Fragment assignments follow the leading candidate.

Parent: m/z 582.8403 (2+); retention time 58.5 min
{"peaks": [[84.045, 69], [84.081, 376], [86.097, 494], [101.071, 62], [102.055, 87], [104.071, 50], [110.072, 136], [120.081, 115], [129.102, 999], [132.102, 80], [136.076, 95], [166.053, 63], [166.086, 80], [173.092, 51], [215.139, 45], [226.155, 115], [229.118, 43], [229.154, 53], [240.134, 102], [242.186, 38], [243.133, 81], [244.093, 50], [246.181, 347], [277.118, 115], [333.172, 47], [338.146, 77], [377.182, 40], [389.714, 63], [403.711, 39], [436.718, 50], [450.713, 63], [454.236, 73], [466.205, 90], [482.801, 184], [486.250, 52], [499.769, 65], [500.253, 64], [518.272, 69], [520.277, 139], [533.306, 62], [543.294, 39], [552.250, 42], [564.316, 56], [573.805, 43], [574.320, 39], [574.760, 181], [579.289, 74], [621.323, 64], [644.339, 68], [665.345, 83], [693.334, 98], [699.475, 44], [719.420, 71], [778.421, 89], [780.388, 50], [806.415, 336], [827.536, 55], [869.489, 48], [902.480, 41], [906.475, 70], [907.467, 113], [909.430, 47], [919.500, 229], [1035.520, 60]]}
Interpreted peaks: 246.181 = y2+ | 699.475 = y6+ | 827.536 = y7+ | 482.801 = y8++ | 338.146 = b3+ | 466.205 = b4+ | 579.289 = b5+ | 693.334 = b6+ | 806.415 = b7+ | 403.711 = b7++ | 919.500 = b8+ | 229.154 = y2-NH3+ | 902.480 = b8-NH3+ | 173.092 = a2+ | 778.421 = a7+ | 84.045 = imm E-H2O | 84.081 = imm K-NH3 | 86.097 = imm L/I | 101.071 = imm Q | 102.055 = imm E | 110.072 = imm H
Plausible peptides:
#1 AEHQINLIKV (almost certain)
Modified residues: none
Calculated monoisotopic mass: 1163.6663 Da
Precursor error: -0.2 ppm
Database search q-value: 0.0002
From protein: Small ribosomal subunit protein eS12 (RPS12, P25398)
Position in protein: 70-79
Taxon: Homo sapiens
Observed mass: 1163.666 Da
Order not fixed by the main ion series: A1-E2, K9-V10

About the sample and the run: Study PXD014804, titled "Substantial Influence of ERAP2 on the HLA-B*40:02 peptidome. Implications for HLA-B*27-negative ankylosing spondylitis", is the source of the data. The sample originates from Homo sapiens. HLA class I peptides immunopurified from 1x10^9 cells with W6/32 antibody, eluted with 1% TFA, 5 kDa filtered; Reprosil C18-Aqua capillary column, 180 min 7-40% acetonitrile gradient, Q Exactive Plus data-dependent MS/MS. Sample conditions: strain: HMy2.C1R transfected with HLA-B*40:02; material: B lymphoblastoid cells; extract: HLA class I-bound peptides (W6/32 immunoaffinity, acid elution). The analysis was done without digesting the sample with a protease. Spectra were acquired by HCD fragmentation.